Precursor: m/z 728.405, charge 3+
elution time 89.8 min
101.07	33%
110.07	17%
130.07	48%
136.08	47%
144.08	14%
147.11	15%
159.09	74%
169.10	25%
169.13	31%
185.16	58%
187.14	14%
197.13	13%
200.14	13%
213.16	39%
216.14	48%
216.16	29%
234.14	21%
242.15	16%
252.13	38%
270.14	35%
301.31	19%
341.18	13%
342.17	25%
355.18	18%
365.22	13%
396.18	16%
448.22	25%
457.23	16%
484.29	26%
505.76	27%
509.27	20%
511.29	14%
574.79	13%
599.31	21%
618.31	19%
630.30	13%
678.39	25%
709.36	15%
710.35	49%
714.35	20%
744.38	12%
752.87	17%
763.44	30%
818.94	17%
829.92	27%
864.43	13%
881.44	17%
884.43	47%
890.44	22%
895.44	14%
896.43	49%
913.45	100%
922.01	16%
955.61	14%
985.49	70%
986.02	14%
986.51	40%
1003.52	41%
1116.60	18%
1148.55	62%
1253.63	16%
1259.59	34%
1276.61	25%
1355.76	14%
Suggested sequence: VIESTQGLGN[+0.9840]DLAGVLALQRK (50%)
Assignments: a2 (185.16), y3 2+ (216.14), b2 (213.16), imm(Q) (101.07), y15 2+ (763.44), y13 2+ (678.39), y16-NH3 2+ (818.94), y1 (147.11), y19 2+ (986.02), y13 (1355.76), y9 (955.61)

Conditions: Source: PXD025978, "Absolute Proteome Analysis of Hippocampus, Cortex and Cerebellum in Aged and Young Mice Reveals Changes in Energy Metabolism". The sample originates from Mus musculus. Sample conditions: strain: C57BL/10J; extract: SDS lysate, MED FASP LysC and trypsin digest. The digest was prepared with trypsin. Peptides were fragmented with HCD and the spectra were recorded on Q Exactive HF.